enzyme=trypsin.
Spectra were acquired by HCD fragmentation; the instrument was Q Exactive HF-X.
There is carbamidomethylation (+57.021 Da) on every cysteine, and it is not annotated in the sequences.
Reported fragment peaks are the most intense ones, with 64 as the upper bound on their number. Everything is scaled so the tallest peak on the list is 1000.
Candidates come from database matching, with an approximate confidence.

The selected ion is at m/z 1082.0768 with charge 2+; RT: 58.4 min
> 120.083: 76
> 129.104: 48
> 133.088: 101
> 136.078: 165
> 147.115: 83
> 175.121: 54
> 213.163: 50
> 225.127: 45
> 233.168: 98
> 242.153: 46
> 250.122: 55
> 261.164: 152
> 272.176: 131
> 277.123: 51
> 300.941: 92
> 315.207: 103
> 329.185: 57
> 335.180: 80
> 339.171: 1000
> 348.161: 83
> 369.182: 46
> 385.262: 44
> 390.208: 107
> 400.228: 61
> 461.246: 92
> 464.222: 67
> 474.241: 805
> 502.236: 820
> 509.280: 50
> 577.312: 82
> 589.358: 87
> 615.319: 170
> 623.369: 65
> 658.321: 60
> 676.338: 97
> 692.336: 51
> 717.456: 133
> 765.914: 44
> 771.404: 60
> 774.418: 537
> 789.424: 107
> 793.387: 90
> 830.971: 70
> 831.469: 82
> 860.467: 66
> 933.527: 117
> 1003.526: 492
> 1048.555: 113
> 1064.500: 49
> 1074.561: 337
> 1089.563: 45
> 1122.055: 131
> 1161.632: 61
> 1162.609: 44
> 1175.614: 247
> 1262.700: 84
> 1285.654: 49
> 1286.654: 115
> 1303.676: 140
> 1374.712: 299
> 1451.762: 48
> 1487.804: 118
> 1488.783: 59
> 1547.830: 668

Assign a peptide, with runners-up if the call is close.
LFEASQLAQTAPITDLEGMK (confidence 99%)

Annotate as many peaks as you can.
immonium F 120.083, y1-H2O 129.104, y1 147.115, a2 233.168, b2 261.164, int SQL 329.185, y3 335.180, int FEA 348.161, b3 390.208, int ASQL 400.228, b4 461.246, y4 464.222, y5 577.312, b6 676.338, y6 692.336, b7 789.424, y7 793.387, b8 860.467, y9 1003.526, y10 1074.561, b10 1089.563, y11 1175.614, y12-H2O 1285.654, y12-NH3 1286.654, y12 1303.676, y13 1374.712, y14 1487.804

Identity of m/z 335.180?
You are looking at y3 at m/z 335.180, which corresponds to the last 3 residues (GMK), charge 1+.

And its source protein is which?
pyridoxal kinase (thiD, A0A1D2L2T2, Brochothrix thermosphacta), residues 142 to 161; it is shared, with other genes numbering 1.